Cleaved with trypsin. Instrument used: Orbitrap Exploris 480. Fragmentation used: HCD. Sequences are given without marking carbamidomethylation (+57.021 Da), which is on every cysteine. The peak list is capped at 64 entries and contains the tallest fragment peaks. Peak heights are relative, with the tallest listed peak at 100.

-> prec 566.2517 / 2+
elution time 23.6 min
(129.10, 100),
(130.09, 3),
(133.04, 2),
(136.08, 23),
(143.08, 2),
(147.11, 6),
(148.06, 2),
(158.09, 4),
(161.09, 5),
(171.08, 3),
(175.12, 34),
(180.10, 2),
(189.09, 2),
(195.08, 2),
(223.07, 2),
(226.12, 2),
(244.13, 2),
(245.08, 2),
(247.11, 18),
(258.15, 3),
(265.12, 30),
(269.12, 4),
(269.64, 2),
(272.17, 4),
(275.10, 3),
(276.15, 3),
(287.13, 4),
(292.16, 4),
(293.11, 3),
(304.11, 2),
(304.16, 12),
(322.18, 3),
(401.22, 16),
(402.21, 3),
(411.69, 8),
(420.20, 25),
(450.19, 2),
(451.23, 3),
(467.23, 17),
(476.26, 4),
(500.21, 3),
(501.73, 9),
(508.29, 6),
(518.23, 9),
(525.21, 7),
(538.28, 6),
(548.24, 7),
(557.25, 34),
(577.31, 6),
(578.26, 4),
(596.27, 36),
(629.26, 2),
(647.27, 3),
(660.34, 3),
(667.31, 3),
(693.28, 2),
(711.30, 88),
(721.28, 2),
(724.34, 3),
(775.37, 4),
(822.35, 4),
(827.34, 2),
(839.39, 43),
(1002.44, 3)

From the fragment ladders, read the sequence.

Precursor: m/z 566.2517; charge: 2+; neutral mass: 1130.489 Da.

Stepping through the y ions from the C-terminus, beginning from water plus a proton (19.018):
y1 175.12: +156.10 = R
y2 304.16: +129.04 = E
y3 467.23: +163.07 = Y
y4 596.27: +129.04 = E
y5 711.30: +115.03 = D
y6 839.39: +128.09 = K
Last y ion to MH+: 292.11 = a gap that may be E + Y (this step gives no order)

These singly charged ions give only part of the sequence: [gap 292.11]KDEYER.

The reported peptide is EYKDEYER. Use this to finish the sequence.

Gap 292.11 -> EY (292.106)
Total: 1130.488 Da calculated, 1130.489 Da from the precursor.

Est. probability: 0.99
Peak assignments: {"175.12": "y1", "304.16": "y2", "467.23": "y3", "596.27": "y4", "711.30": "y5", "839.39": "y6", "420.20": "y6^2", "501.73": "y7^2", "293.11": "b2", "158.09": "y1-17", "287.13": "y2-17", "578.26": "y4-18", "693.28": "y5-18", "411.69": "y6-17^2", "275.10": "b2-18", "518.23": "b4-18", "647.27": "b5-18", "265.12": "a2", "557.25": "precursor-18^2", "244.13": "internal-KD", "245.08": "internal-DE", "292.16": "internal-YK", "136.08": "Y immonium"}